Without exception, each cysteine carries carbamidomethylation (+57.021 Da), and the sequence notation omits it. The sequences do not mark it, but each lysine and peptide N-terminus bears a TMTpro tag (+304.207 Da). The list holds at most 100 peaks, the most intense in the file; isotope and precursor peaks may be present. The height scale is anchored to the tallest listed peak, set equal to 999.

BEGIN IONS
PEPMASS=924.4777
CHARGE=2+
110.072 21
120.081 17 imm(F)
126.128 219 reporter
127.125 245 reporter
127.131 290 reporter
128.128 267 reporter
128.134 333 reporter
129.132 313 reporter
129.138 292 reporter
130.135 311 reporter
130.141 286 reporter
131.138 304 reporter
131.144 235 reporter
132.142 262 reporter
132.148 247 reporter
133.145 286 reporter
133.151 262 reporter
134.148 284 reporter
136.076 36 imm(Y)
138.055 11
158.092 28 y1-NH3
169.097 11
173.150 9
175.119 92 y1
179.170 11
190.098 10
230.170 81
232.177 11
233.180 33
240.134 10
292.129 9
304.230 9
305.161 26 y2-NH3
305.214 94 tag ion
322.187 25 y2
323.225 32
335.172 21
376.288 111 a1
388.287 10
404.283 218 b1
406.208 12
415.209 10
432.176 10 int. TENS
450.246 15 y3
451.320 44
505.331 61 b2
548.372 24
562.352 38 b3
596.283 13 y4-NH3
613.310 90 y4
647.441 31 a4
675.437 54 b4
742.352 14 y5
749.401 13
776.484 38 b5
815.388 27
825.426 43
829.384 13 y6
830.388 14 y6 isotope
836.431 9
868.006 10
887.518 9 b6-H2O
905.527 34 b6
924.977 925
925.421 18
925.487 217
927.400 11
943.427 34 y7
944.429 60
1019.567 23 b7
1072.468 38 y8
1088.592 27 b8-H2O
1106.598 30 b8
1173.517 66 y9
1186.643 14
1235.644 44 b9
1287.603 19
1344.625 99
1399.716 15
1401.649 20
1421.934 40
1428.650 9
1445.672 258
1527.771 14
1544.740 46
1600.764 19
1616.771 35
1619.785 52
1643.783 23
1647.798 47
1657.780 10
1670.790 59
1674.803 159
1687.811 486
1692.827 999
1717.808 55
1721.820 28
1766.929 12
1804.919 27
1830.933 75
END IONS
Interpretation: VTGLTENSEYQFR
Match confidence: almost certain, 99%
PTMs: only the fixed ones; Precursor error: +1.2 ppm; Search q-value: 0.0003; Protein match: Titin (TTN, A0A9F5I8Y1); Protein's organism: Python bivittatus; Measured neutral mass: 1846.941 Da; Stretches of unproven order: none

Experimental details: Sample origin: Python bivittatus. Conditions of this sample: material: heart ventricle tissue; mixed: pooled feeding timepoints (TMT multiplex). enzyme=trypsin. The peptides were measured on Q Exactive HF-X. The peak lists were processed by MaxQuant, which moves fragments of known charge to their 1+ m/z.